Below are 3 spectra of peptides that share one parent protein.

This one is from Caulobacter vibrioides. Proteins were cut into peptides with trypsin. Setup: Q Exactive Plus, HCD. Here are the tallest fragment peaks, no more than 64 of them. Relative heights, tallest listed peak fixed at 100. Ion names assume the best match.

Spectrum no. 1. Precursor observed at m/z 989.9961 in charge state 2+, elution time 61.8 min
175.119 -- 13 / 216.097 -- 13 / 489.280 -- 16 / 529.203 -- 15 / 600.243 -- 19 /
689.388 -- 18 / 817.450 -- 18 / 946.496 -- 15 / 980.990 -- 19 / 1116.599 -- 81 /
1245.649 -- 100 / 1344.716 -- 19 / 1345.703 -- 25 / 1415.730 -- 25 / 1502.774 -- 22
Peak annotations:
m/z 175.119: y1 +R
m/z 489.280: y5
m/z 689.388: y7 +SI
m/z 817.450: y8 +Q
m/z 946.496: y9 +E
m/z 1116.599: y11 +GL
m/z 1245.649: y12 +E
m/z 1344.716: y13 +V
m/z 1415.730: y14 +A
m/z 1502.774: y15 +S
m/z 216.097: b2 +QS
m/z 980.990: precursor-H2O++
Sequence: QSFNSAVEGLEQSISGVAR
P(correct): 0.99

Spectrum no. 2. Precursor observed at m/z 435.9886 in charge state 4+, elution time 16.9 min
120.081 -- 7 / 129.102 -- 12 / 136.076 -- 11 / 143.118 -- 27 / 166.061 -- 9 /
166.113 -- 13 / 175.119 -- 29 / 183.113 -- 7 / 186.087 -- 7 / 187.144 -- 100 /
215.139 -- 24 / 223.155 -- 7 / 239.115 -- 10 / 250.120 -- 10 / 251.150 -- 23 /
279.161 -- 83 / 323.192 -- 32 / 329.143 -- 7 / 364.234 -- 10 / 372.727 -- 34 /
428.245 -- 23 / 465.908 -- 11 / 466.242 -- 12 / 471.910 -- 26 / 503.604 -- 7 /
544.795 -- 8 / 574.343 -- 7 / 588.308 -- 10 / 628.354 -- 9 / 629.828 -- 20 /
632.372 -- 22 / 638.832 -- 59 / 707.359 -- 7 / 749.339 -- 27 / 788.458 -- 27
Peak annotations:
m/z 175.119: y1 +R
m/z 166.113: y2++ +R
m/z 574.343: y5 +SGV
m/z 323.192: y6++ +A
m/z 372.727: y7++ +V
m/z 544.795: y10++ +SEQ
m/z 588.308: y11++ +S
m/z 638.832: y12++ +T
m/z 707.359: y13++ +H
m/z 471.910: y13+++
m/z 215.139: b2 +TL
m/z 279.161: y5-NH3++
m/z 628.354: y6-NH3
m/z 428.245: y8-NH3++
m/z 629.828: y12-H2O++
m/z 187.144: a2
m/z 223.155: internal-IH-CO
m/z 239.115: internal-HT
m/z 251.150: internal-IH
m/z 364.234: internal-LIH
Sequence: TLIHTSSEQVASGVRR
P(correct): 0.99

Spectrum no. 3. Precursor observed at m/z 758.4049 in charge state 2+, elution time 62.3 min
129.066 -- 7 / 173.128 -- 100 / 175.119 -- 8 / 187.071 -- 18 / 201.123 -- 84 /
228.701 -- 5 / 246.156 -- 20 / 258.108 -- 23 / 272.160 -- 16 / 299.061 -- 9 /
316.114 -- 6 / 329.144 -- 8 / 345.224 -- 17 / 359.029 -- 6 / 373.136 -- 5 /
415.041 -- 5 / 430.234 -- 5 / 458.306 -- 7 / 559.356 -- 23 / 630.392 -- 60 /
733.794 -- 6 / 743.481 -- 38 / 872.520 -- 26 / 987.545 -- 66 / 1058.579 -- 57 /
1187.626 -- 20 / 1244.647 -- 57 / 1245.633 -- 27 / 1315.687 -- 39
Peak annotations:
m/z 175.119: y1 +R
m/z 246.156: y2 +A
m/z 345.224: y3 +V
m/z 458.306: y4 +L
m/z 559.356: y5 +T
m/z 630.392: y6 +A
m/z 743.481: y7 +L
m/z 872.520: y8 +E
m/z 987.545: y9 +D
m/z 1058.579: y10 +A
m/z 1187.626: y11 +E
m/z 1244.647: y12 +G
m/z 1315.687: y13 +A
m/z 201.123: b2 +SL
m/z 272.160: b3 +A
m/z 173.128: a2
m/z 129.066: internal-AG
m/z 187.071: internal-GE
m/z 258.108: internal-AGE
m/z 316.114: internal-EAD
m/z 329.144: internal-AGEA
m/z 373.136: internal-GEAD
Sequence: SLAGEADELATLVAR
P(correct): 0.99

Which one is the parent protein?
Methyl-accepting chemotaxis protein (CCNA_03247, A0A0H3CEE6).

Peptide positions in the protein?
QSFNSAVEGLEQSISGVAR (327-345), TLIHTSSEQVASGVRR (492-507), SLAGEADELATLVAR (573-587).

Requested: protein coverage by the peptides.
8% (50 of 613 residues).